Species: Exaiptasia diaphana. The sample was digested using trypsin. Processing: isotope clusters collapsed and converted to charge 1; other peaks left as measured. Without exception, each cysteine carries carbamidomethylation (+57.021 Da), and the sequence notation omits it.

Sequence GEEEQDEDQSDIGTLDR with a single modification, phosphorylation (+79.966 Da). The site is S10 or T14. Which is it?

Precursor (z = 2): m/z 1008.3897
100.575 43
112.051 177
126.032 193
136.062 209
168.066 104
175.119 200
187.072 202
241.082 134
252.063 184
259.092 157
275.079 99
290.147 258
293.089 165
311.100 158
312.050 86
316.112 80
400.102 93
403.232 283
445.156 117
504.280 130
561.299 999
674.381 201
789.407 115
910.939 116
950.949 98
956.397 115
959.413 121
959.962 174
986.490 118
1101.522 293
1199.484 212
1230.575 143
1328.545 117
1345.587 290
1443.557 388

With the modification on S10 there is a fit to y4 at 504.280, y5 at 561.299 and y6 at 674.381; with it on T14 there is not. Site assignment: S10 (GEEEQDEDQS[Phospho]DIGTLDR).

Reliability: very high, 99%
Peak assignments: 175.12 = y1, 290.15 = y2, 403.23 = y3, 504.28 = y4, 561.30 = y5, 674.38 = y6, 789.41 = y7, 956.40 = y8, 1199.48 = y10, 1328.55 = y11, 1443.56 = y12, 187.07 = b2, 316.11 = b3, 445.16 = b4, 986.49 = y9-H3PO4, 1101.52 = y10-H3PO4, 1230.58 = y11-H3PO4, 1345.59 = y12-H3PO4, 959.41 = prec-H3PO4^2+, 241.08 = internal EE-H2O, 259.09 = internal EE